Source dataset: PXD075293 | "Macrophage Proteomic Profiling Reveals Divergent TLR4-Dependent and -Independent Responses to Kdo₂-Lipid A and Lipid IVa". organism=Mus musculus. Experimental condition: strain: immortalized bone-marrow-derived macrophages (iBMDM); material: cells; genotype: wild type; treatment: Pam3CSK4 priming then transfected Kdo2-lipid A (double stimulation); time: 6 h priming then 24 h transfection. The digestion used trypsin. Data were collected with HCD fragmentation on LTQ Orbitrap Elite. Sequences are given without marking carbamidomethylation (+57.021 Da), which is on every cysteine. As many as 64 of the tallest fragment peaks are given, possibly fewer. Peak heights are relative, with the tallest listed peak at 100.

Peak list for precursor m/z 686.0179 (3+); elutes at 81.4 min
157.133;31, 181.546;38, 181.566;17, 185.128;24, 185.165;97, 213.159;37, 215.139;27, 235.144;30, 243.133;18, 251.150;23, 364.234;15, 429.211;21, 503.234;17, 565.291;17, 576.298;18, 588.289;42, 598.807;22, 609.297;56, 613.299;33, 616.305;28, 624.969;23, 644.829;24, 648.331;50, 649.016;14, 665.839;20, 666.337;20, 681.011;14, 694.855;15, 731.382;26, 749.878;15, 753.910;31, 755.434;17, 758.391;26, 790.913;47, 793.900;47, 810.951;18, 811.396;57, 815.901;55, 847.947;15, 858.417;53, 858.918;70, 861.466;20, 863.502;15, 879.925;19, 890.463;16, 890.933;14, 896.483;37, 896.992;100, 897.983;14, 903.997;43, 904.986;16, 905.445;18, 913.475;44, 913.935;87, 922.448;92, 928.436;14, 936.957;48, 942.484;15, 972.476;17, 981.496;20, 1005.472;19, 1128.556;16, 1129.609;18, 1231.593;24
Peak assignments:
  942.484 y7
  1231.593 y10
  616.305 y10++
  665.839 y11++
  793.900 y14++
  858.417 y15++
  922.448 y16++
  213.159 b2
  896.483 b9
  913.935 y16-NH3++
  185.165 a2
  666.337 y11++ M+1
  858.918 y15++ M+1
Plausible peptides:
#1 LVQEGAQVAAM[Oxidation]DLYEFKK - 0.90
Modified residues: oxidation on M11
Formula: C92H146N22O29S
Theoretical neutral mass: 2055.0347 Da
Mass error: -1.4 ppm
Observed mass: 2055.032 Da